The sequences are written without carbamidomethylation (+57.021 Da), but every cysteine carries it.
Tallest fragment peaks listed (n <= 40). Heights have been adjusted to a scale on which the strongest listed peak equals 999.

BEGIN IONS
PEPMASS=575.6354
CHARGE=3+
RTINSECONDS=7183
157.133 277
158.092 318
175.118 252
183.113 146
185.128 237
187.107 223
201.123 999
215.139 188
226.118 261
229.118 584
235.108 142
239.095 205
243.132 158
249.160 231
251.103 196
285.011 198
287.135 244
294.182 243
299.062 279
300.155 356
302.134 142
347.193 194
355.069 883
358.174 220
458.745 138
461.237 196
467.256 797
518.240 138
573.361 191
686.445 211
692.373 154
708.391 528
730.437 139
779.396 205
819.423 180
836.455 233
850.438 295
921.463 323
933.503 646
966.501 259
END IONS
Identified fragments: 294.182 y2; 708.391 y6; 836.455 y7; 933.503 y8; 467.256 y8²⁺; 287.135 b3; 358.174 b4; 819.423 y7-NH3; 458.745 y8-NH3²⁺; 302.134 internal SVD
Candidate: ASQAYVTAPQSVDLFK
ID confidence: highly likely
Modified residues: none | Molecular formula: C78H121N19O25 | Monoisotopic mass: 1723.8781 Da | Error: +3.6 ppm | Share of listed intensity explained: 29% | Bonds covered: 6 of 15 | Protein: NADH dehydrogenase I chain G (nuoG, O66748) | Protein positions: 335-350 | Taxon: Aquifex aeolicus | Observed mass: 1723.884 Da

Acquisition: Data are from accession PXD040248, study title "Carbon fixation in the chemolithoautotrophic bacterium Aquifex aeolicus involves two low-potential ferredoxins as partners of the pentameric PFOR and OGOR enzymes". Organism: Aquifex aeolicus. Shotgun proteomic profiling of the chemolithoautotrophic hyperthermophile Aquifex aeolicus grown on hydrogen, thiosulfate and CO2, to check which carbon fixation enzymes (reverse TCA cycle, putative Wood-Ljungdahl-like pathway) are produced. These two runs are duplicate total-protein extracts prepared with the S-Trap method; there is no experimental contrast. Conditions of this sample: strain: VF5; material: cells; medium: SME mineral medium with thiosulfate under H2/CO2; time: late exponential phase; extract: total protein extract (5% SDS), S-Trap digestion. Digestion protease: trypsin. How were the spectra acquired? On Q Exactive, using HCD.